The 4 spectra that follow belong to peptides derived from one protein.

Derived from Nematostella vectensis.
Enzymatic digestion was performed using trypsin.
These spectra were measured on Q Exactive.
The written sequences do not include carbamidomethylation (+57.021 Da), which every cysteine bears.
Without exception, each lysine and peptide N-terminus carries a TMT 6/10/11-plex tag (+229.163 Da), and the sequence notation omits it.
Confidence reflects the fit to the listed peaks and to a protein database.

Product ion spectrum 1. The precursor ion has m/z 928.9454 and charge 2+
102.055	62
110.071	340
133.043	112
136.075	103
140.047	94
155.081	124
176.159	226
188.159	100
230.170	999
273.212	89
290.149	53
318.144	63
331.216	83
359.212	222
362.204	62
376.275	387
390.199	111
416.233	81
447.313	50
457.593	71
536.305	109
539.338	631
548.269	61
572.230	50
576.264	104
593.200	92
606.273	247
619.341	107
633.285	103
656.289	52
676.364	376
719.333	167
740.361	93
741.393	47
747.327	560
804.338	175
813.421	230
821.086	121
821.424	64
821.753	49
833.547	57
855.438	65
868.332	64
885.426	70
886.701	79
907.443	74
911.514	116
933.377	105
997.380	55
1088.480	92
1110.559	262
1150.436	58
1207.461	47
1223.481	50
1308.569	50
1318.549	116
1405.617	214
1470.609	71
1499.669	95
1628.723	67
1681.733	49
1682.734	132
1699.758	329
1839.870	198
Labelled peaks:
230.170	intact tag
539.338	y2
747.327	b5
376.275	y1
1110.559	y8
359.212	b1
719.333	a5
1318.549	b11
133.043	imm C(cam)
576.264	b3
136.075	imm Y
633.285	b4
331.216	a1
416.233	b2
855.438	y5
102.055	imm E
548.269	a3
572.230	internal PGTNSD
741.393	y4
Putative peptide: EGCGNPGTNSDYK (confidence 0.99)

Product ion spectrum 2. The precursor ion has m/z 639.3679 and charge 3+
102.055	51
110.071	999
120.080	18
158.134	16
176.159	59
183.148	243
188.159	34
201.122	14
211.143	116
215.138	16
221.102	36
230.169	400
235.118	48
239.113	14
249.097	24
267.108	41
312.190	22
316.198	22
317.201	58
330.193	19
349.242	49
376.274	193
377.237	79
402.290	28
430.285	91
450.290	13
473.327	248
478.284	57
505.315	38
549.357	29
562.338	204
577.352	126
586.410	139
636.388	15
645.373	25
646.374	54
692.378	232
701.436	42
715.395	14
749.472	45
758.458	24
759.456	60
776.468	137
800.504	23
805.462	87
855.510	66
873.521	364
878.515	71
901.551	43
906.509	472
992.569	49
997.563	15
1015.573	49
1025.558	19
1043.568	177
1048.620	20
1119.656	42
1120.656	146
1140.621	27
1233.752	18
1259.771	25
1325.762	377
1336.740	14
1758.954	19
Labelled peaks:
110.071	imm H
906.509	b6
230.169	intact tag
873.521	y6
183.148	internal PL-28
562.338	y3
376.274	y1
1043.568	b7
776.468	y5
577.352	b3
211.143	internal PL
430.285	b2
878.515	a6
855.510	y6-18
759.456	b5-18
317.201	b1
646.374	b4-18
102.055	imm E
992.569	y7-18
1015.573	a7
235.118	internal HP
267.108	internal EH
505.315	y2
549.357	a3
402.290	a2
1140.621	b8
645.373	y4-18
758.458	y5-18
249.097	internal EH-18
312.190	internal PLT
1025.558	b7-18
120.080	imm F
215.138	internal LT
239.113	internal EH-28
201.122	internal SL
1336.740	b10-18
Putative peptide: SIFSLEHPLTGEK (confidence 0.99)

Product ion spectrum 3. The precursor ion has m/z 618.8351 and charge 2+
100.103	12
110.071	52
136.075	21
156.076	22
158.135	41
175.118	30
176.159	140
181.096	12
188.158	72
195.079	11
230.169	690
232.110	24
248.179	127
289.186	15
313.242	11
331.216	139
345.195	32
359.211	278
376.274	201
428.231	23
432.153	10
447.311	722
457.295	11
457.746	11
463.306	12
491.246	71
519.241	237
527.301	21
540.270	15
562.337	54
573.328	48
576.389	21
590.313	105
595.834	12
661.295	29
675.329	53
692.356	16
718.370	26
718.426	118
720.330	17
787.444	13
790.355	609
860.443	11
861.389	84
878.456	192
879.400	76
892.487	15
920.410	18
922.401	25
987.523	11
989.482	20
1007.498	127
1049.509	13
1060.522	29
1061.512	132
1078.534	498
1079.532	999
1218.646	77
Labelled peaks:
447.311	y2
230.169	intact tag
790.355	b5
359.211	b1
519.241	b2
376.274	y1
878.456	y6
331.216	a1
718.426	y5
590.313	a3
861.389	b6
491.246	a2
562.337	y3
675.329	b4
860.443	y6-18
432.153	internal CVGD
Putative peptide: ECVGDAK (confidence 0.95)

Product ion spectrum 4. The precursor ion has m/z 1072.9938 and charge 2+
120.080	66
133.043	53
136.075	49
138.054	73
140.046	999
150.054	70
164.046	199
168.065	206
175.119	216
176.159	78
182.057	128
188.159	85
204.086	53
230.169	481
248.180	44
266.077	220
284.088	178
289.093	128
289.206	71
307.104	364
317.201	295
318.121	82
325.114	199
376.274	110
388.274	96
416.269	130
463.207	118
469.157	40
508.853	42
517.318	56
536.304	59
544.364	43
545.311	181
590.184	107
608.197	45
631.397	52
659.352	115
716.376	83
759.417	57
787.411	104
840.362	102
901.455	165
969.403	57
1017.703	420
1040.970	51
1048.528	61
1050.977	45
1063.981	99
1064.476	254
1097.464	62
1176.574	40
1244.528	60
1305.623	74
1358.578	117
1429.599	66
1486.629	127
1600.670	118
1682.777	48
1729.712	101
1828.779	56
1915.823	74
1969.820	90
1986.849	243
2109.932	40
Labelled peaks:
230.169	intact tag
317.201	b1
1064.476	precursor-17^2
175.119	y1
545.311	b3
901.455	b7
416.269	b2
1486.629	y12
463.207	y3
1600.670	y13
1358.578	y10
659.352	b4
787.411	b6
840.362	y6
1729.712	y14
1063.981	precursor-18^2
388.274	a2
716.376	b5
318.121	y2-17
1305.623	b10
289.206	a1
1429.599	y11
120.080	imm F
1097.464	y8
1048.528	b8
1244.528	y9
759.417	a6
969.403	y7
517.318	a3
1828.779	y15
133.043	imm C(cam)
1682.777	b13
1176.574	b9
Putative peptide: SVENGANFQETFEQCR (confidence 0.99)

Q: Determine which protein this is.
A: Hemicentin-1-like von Willebrand factor A domain-containing protein (NEMVEDRAFT_v1g207416, A7S664).

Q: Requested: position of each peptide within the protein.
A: SVENGANFQETFEQCR (42-57), ECVGDAK (210-216), EGCGNPGTNSDYK (683-695), SIFSLEHPLTGEK (849-861).

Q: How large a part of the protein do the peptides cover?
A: That is 49 of 1040 residues, so 5%.